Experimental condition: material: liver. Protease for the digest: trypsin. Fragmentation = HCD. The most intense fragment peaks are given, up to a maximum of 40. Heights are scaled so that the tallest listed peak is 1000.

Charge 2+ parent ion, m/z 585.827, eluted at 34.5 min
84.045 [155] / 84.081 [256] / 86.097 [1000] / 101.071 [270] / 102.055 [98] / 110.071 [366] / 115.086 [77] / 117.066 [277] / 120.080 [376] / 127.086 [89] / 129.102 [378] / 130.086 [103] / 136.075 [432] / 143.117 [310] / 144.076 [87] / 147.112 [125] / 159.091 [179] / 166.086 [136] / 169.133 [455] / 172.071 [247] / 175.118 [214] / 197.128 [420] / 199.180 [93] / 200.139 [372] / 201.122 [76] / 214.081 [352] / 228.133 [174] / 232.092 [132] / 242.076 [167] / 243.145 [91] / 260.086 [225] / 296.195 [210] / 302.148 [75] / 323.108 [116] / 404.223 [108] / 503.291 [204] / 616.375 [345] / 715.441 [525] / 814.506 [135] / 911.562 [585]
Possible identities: {"[Carbamidomethyl]-SDPVVIVSAAR": "70%"}
Precursor neutral mass: 1169.639 Da
Annotated peaks: 175.118 is y1, 404.223 is y4, 503.291 is y5, 616.375 is y6, 715.441 is y7, 814.506 is y8, 911.562 is y9, 260.086 is b2, 243.145 is y5-H2O^2, 242.076 is b2-H2O, 117.066 is a1, 232.092 is a2, 296.195 is internal PVV, 86.097 is imm. L/I